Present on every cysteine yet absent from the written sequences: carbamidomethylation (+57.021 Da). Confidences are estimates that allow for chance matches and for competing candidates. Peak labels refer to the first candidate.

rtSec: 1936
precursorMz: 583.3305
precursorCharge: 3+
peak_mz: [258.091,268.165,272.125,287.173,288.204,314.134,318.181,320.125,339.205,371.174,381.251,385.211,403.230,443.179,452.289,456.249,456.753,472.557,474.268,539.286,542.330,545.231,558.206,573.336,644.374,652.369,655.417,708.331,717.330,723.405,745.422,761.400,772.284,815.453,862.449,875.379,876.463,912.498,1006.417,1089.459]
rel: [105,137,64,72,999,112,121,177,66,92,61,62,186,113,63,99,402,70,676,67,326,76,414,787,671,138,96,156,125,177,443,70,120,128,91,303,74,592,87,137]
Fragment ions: y5 (542.330), y6 +L (655.417), y7 +C (815.453), y8 +P (912.498), y8++ (456.753), b4 (385.211), b5 +A (456.249), b7 +PV (652.369), b8 +A (723.405), int APV (268.165), int AEA (272.125), int APVA (339.205), int LPC (371.174), int PVAL (381.251)
First choice: ALAEAPVALPCLPVQAK, probability 99%
Mods: only the fixed ones
Elemental formula: C79H134N20O22S
Calculated mass: 1746.9702 Da
Intensity explained: 28%
Bond coverage: 8 of 16
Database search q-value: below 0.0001
Source protein: Uncharacterized protein (MXAN_3383, Q1D6Z3)
Location: 49-65
Organism: Myxococcus xanthus
Neutral mass: 1746.970 Da
Probable second peptide in the scan: FGLPTDEDMTAVADLR (3+, m/z 584.28): y2 (288.204), b3 (318.181), y3 (403.230), y4 (474.268), y5 (573.336), y6 (644.374), y7 (745.422), b8 (875.379), y8 (876.463), b9 (1006.417)

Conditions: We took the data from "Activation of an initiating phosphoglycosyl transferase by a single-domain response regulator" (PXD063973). Species sampled: Myxococcus xanthus DK 1622. Experimental condition: strain: DK1622 background; material: cells. Peptides were generated by digestion with trypsin. MS instrument: Orbitrap Exploris 480 | fragmentation: HCD.